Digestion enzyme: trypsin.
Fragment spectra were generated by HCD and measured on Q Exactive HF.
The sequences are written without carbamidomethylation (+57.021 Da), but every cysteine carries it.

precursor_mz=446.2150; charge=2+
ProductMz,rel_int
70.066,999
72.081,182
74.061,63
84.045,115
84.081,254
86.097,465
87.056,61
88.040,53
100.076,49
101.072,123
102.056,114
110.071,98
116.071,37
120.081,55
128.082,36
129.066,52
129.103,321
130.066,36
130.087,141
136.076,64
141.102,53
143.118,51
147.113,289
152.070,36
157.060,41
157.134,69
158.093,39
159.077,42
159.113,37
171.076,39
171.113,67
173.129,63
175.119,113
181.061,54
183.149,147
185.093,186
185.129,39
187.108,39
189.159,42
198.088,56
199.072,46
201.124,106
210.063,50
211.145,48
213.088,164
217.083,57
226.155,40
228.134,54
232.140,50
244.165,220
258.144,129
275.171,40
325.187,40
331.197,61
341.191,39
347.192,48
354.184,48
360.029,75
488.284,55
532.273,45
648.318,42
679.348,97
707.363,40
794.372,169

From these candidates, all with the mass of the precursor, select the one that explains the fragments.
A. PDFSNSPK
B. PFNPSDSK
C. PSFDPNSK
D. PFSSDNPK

PDFSNSPK, listed as A.

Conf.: 0.99
Labelled peaks: 147.11 is y(1); 244.17 is y(2); 331.20 is y(3); 532.27 is y(5); 679.35 is y(6); 794.37 is y(7); 213.09 is b(2); 129.10 is y(1)-18; 130.09 is y(1)-17; 226.16 is y(2)-18; 185.09 is a(2); 70.07 is P immonium; 84.08 is K-17 immonium; 87.06 is N immonium; 88.04 is D immonium; 120.08 is F immonium